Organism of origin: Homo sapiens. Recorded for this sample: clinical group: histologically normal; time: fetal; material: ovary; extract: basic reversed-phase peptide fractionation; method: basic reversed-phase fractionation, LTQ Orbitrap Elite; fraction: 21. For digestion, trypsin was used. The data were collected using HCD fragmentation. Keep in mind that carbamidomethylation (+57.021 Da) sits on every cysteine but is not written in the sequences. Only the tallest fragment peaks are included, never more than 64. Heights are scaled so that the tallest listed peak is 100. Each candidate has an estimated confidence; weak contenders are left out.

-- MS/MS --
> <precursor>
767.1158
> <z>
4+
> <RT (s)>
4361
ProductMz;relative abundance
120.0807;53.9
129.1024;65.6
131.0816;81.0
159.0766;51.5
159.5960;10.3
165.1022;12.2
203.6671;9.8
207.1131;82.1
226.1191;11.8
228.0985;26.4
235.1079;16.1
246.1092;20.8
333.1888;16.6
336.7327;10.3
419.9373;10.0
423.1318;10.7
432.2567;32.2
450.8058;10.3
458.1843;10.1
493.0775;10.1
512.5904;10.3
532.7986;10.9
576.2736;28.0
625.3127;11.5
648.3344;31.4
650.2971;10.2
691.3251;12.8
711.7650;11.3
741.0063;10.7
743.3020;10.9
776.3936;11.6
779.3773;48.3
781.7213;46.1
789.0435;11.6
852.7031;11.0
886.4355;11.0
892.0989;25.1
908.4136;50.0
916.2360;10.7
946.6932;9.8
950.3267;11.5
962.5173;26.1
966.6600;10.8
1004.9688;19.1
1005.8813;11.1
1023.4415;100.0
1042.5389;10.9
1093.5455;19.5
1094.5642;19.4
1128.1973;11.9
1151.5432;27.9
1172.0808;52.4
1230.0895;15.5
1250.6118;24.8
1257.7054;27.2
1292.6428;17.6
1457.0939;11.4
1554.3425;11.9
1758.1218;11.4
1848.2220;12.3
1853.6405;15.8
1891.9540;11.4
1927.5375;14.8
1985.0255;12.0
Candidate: SASFNTDPYVREFGIMVKDEMTDVTGR (secure, 99%)
Species: Homo sapiens; Residues the ladder does not order: S1-A2, F4-D7, P8-F13, G14-I15, T22-D23, T25-R27
Ion assignments:
333.1888  y3+
432.2567  y4+
648.3344  y6+
779.3773  y7+
908.4136  y8+
1023.4415  y9+
1151.5432  y10+
576.2736  y10++
1250.6118  y11+
691.3251  y12++
776.3936  y14++
1172.0808  y20++
781.7213  y20+++
159.0766  b2+
246.1092  b3+
228.0985  b3-H2O+
131.0816  a2+
207.1131  int(SF-CO)
235.1079  int(SF)
120.0807  imm F